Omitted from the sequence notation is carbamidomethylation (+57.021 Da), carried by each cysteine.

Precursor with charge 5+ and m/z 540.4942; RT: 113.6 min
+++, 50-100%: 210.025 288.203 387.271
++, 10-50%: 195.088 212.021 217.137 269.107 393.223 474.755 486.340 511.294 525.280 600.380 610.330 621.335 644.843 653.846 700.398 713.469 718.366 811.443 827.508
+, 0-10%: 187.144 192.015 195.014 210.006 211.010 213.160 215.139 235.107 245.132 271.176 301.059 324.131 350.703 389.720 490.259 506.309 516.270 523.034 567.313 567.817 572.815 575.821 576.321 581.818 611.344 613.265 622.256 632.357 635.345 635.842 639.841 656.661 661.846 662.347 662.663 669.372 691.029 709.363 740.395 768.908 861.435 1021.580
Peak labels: y2 (288.203), y3 (387.271), y4 (486.340), y5 (600.380), y6 (713.469), y7 (827.508), y9 (1021.580), y9^2 (511.294), y10^2 (575.821), y11^2 (632.357), y14^2 (768.908), b7 (740.395), b8 (811.443), b9^2 (474.755), b10^2 (525.280), b11^2 (581.818), b12^2 (610.330), b13^2 (653.846), b14^2 (718.366), b19^3 (662.663), y2-17 (271.176), y10-17^2 (567.313), b10-18^2 (516.270), b11-18^2 (572.815), b13-18^2 (644.843), b14-18^2 (709.363), int TL-28 (187.144), int GH (195.088), int VI (213.160), int TL (215.139), int EGH (324.131), y10-17^2 13C (567.817), y10^2 13C (576.321)
Proposed peptides:
1) AAVDRLNAHTLGSELEGHNLNVVIR - 99%
Matched intensity: 53%
Bonds covered: 16 of 24
Protein match: Superoxide dismutase, putative (LtaPh_3027600, A0A640KMR3)
Organism: Leishmania tarentolae
Stretches of unproven order: A1-N7, G17-H18, I24-R25

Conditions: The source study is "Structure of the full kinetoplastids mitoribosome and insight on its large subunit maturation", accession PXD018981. The study's record names Leishmania tarentolae and Trypanosoma cruzi cruzi. The sample was digested using trypsin. Instrument: Q Exactive (fragmentation by HCD).